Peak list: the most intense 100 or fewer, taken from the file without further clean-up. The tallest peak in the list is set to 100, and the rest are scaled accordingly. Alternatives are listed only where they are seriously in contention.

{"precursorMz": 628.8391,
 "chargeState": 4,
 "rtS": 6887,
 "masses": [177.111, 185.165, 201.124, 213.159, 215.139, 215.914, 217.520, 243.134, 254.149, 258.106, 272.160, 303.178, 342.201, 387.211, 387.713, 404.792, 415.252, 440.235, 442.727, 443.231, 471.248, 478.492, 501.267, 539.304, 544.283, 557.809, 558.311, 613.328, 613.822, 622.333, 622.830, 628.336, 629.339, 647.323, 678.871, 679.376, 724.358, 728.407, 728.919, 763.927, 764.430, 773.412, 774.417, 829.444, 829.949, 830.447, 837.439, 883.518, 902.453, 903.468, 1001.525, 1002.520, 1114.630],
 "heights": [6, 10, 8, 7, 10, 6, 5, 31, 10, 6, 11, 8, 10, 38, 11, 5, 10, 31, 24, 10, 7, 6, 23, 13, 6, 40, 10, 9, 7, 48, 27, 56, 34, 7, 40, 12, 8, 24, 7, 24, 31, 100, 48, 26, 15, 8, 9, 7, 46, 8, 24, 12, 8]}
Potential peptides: {"GLTVEQNIMAVLELVEPHVHQR": "very high, 99%"}
Modified residues: none
Elemental formula: C110H182N32O33S
Calculated monoisotopic mass: 2511.3268 Da
Precursor mass error: +0.2 ppm
Cleavages seen: 13 of 21
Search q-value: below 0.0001
Source protein: Lipopolysaccharide export system ATP-binding protein LptB (Pden_2605, A1B598)
Protein's organism: Paracoccus denitrificans
Measured neutral mass: 2511.327 Da
Stretches of unproven order: G1-T3, V4-I8, P17-H18, Q21-R22
Peaks accounted for: 773.412 y6; 622.333 y10 2+; 774.417 y6 iso1; 902.453 y7; 557.809 y9 2+; 678.871 y11 2+; 387.211 y6 2+; 440.235 y3; 764.430 y13 2+ iso1; 243.134 int. LE; 622.830 y10 2+ iso1; 829.444 y14 2+; 442.727 y7-H2O 2+; 763.927 y13 2+; 728.407 y12 2+; 1001.525 y8; 501.267 y8 2+; 829.949 y14 2+ iso1; 539.304 y4; 679.376 y11 2+ iso1; 1002.520 y8 iso1; 272.160 b3; 387.713 y6 2+ iso1; 185.165 int. VL-CO; 558.311 y9 2+ iso1; 443.231 y7-H2O 2+ iso1; 342.201 int. VLE; 254.149 b3-H2O; 215.139 int. LT; 613.328 y10-H2O 2+; 837.439 b8-H2O; 201.124 int. TV; 830.447 y14 2+ iso2; 724.358 b7-H2O; 303.178 y2; 471.248 int. ELVE; 613.822 y10-NH3 2+; 213.159 int. VL; 258.106 int. EQ

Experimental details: This sample is of Paracoccus denitrificans SD1 origin. Recorded for this sample: material: cells. The digest was prepared with trypsin. The instrument was Orbitrap Exploris 480, and the fragmentation method was HCD.